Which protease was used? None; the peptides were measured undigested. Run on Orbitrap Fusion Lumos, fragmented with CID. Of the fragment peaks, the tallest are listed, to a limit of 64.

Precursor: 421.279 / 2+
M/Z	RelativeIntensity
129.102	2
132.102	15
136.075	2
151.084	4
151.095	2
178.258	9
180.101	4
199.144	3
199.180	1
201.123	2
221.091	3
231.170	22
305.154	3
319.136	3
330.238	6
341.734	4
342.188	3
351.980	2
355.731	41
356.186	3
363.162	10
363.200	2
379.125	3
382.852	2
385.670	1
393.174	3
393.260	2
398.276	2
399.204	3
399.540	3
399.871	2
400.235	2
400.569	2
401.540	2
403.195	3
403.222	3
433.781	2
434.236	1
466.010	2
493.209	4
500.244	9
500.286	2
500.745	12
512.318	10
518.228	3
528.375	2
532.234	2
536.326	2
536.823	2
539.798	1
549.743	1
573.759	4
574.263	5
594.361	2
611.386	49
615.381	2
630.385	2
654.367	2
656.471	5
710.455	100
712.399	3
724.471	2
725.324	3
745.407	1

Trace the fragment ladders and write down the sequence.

Neutral mass 840.543 Da (precursor m/z 421.279, 2+).

y series read C-terminus first; origin at water plus a proton (19.018):
y1 132.102: +113.084 = L/I
y2 231.170: +99.068 = V
y3 330.238: +99.068 = V
y5 528.375: +198.137 = perhaps V + V
y6 656.471: +128.096 = K
What remains between the final y ion and the whole peptide (MH+)? 185.08 = a gap (could be A + N, or G + Q, in either order)

b series | from N-terminus | start H+ (1.007):
b 512.318: +511.311 = an open gap
b 611.386: +99.068 = V
b 710.455: +99.069 = V
Last b ion to whole peptide (MH+, less water): 113.09 = L/I

Result: {185.08}K{198.137}VVL, incomplete where a mass is shown. Each L may be isoleucine.

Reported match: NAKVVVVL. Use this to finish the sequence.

- NA: calculated 185.080, observed 185.08
- VV: calculated 198.137, observed 198.137
The whole peptide comes to 840.543 Da, against 840.543 measured.

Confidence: highly likely, 85%
Alternative assignments: LLREVVL [less likely, 10%]
Peak identities, assuming the first:
ion	m/z
y1	132.102
int. VV	199.144
y2	231.170
y3	330.238
b7++	355.731
int. AKVV	398.276
b5	512.318
y5	528.375
b6-NH3	594.361
b6	611.386
y6	656.471
b7	710.455